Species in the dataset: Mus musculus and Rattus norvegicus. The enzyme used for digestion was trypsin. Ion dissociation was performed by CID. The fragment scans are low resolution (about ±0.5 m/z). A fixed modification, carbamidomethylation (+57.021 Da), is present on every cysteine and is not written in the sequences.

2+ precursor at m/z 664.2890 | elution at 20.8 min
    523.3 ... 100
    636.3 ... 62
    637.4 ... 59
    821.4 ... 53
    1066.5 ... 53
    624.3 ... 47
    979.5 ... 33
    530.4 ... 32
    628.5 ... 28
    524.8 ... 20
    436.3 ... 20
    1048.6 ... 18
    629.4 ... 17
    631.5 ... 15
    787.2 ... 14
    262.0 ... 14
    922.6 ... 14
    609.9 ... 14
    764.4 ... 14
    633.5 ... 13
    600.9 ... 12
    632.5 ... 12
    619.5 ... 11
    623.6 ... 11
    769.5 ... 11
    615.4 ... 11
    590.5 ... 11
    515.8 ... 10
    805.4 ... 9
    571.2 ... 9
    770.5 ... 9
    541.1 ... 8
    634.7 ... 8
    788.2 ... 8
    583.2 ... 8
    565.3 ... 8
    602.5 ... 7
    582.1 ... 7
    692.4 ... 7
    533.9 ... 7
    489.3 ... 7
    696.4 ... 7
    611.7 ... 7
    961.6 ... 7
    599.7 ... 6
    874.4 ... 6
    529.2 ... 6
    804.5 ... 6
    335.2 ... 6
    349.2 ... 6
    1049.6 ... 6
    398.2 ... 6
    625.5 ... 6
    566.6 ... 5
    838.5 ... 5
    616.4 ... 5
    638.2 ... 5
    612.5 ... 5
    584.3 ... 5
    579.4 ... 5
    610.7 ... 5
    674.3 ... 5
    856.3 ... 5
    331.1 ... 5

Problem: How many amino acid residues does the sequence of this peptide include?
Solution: The peptide has 12 residues.

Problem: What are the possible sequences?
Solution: CTSGTGQISTCR (secure)

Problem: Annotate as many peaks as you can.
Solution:
y2: 335.2
y3: 436.3
y4: 523.3
y5: 636.3
y6: 764.4
y7: 821.4
y8: 922.6
y9: 979.5
y10: 1066.5
y10++: 533.9
b2: 262.0
b3: 349.2
b8: 805.4
y9-H2O: 961.6
y10-H2O++: 524.8
b3-H2O: 331.1
b5-H2O: 489.3
b7-H2O: 674.3
b9-H2O: 874.4

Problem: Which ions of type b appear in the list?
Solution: b2, b3 and b8.

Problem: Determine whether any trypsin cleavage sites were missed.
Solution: Missed sites: 0.